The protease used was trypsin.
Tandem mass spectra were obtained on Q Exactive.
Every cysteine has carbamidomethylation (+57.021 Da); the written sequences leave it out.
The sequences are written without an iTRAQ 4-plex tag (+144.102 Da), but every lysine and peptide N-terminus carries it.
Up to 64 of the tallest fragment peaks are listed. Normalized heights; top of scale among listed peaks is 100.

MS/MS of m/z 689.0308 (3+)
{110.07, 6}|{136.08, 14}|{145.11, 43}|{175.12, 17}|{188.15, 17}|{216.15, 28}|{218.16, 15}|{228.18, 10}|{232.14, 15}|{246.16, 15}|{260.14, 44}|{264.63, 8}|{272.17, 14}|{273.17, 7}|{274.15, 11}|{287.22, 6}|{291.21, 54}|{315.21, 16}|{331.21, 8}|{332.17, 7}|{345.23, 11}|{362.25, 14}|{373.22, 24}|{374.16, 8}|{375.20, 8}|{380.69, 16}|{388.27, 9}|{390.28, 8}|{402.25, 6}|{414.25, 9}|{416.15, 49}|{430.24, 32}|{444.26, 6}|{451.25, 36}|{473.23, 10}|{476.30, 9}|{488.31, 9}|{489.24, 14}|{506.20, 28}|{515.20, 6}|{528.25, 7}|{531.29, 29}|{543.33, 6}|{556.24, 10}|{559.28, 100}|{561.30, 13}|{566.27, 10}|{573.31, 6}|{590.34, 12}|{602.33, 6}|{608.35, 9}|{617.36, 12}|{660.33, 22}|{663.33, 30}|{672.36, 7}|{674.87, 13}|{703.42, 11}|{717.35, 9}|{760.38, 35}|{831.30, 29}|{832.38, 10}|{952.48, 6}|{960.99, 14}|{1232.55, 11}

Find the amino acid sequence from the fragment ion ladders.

The precursor has m/z 689.0308 and charge 3+, which gives a neutral mass of 2064.071 Da.

In the y series, reading runs from the C-terminus and begins at water plus a proton (19.018):
y1 291.21: +272.19 = K(+144.10)
y2 362.25: +71.04 = A
y3 476.30: +114.05 = N
y4 590.34: +114.04 = N
y5 703.42: +113.08 = L/I
The last y ion falls 1361.66 short of MH+, which corresponds to a gap, left open

Stepping through the b ions from the N-terminus, beginning from a proton (1.007):
b1 246.16: +245.15 = T with the terminal +144.10
b2 375.20: +129.04 = E
b3 489.24: +114.04 = N
b4 602.33: +113.09 = L/I
b5 717.35: +115.02 = D
b6 832.38: +115.03 = D

The complement of y 703.42 lies 530.29 from b 832.38: a gap, left open

Putting the steps together: TENLDD(530.29 Da)LNNAK. This is not a full sequence. I and L are not distinguished.

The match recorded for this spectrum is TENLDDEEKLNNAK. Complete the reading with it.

EEK[+144.1021] weighs 530.282, for the gap of 530.29.
Calculated mass 2064.070 Da; observed 2064.071 Da.

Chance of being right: 0.99
Fragment assignments: {"y1": 291.21, "y2": 362.25, "y3": 476.30, "y4": 590.34, "y5": 703.42, "y6++": 488.31, "y8++": 617.36, "y9++": 674.87, "b1": 246.16, "b2": 375.20, "b3": 489.24, "b4": 602.33, "b5": 717.35, "b6": 832.38, "y2-NH3": 345.23, "y4-NH3": 573.31, "y8-H2O++": 608.35, "a1": 218.16, "internal EEK": 531.29, "cleaved tag": 145.11}